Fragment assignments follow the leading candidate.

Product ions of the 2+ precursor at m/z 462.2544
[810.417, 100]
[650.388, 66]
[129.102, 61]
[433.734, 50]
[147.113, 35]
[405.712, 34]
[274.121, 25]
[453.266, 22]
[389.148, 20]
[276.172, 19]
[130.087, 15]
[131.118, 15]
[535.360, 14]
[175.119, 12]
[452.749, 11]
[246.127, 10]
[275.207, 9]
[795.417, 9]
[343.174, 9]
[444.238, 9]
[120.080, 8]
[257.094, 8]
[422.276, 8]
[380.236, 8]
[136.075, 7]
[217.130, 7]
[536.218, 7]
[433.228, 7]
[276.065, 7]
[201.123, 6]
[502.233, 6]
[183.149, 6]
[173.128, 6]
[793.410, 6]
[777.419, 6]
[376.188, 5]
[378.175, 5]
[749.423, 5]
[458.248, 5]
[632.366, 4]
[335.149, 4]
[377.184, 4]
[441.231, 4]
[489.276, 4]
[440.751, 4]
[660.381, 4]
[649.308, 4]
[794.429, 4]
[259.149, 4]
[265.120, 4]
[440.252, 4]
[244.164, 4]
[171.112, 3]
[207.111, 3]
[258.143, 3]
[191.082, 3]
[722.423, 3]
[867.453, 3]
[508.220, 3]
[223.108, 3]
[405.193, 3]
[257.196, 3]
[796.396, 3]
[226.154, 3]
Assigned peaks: 120.080 -> immonium F, 129.102 -> y1-H2O+, 130.087 -> y1-NH3+, 147.113 -> y1+, 246.127 -> a2+, 257.196 -> y2-H2O+, 274.121 -> b2+, 275.207 -> y2+, 276.065 -> C[Carbamidomethyl]D internal, 276.172 -> FK internal, 376.188 -> DIF internal, 389.148 -> b3+, 405.712 -> y6++, 422.276 -> y3+, 502.233 -> b4+, 535.360 -> y4+, 536.218 -> C[Carbamidomethyl]DIF internal, 649.308 -> b5+, 650.388 -> y5+, 810.417 -> y6+
Proposed peptide: IC[Carbamidomethyl]DIFKK [high]
Formula: C42H70N10O11S
Residues the ladder does not order: none

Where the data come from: Sample conditions: run type: standard. Peptides were fragmented with HCD. Sample: chemically synthesised peptides.